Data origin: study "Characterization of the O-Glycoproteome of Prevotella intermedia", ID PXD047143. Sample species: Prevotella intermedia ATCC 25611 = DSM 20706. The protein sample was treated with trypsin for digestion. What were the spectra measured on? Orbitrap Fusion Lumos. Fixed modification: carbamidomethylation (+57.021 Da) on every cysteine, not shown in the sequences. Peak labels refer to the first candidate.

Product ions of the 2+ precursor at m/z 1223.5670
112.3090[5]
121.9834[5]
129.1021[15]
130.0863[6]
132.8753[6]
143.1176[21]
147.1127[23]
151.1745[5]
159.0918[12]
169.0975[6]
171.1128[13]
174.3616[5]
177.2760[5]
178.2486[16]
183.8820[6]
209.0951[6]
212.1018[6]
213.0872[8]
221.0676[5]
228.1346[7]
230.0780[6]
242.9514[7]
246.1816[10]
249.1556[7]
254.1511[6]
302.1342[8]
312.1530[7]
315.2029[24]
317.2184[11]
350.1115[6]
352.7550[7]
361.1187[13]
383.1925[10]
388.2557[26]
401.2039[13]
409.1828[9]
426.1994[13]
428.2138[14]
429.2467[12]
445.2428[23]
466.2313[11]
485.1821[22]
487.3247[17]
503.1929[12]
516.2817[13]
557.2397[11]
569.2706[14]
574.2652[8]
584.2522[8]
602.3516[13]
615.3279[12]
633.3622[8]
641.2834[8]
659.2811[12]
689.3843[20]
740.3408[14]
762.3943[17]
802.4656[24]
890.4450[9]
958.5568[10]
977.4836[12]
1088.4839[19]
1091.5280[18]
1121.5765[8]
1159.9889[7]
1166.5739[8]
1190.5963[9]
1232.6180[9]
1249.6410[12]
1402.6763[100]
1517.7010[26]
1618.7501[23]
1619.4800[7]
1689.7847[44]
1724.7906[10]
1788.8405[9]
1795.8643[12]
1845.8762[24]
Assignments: y(1) = 147.11 | y(2) = 246.18 | y(3) = 317.22 | y(4) = 388.26 | y(5) = 487.32 | y(6) = 602.35 | y(7) = 689.38 | y(8) = 802.47 | y(10) = 958.56 | y(12) = 1249.64 | b(2) = 171.11 | b(4) = 401.20 | y(1)-18 = 129.10 | y(1)-17 = 130.09 | y(12)-17 = 1232.62 | y(17)-64 = 1795.86 | b(4)-18 = 383.19 | b(5)-18 = 569.27 | a(2) = 143.12 | int SDV = 302.13 | Imm-W = 159.09
Potential peptides:
* AVETWADM[+15.9949]NYQM[+31.9898]GVLSDVAAVK - 90%
Precursor mass error: +0.1 ppm
Share of listed intensity explained: 29%
Cleavages seen: 12 of 21
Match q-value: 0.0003
Residues the ladder does not order: A1-V2, E3-T4, W5-Y10, Q11-M12, G13-V14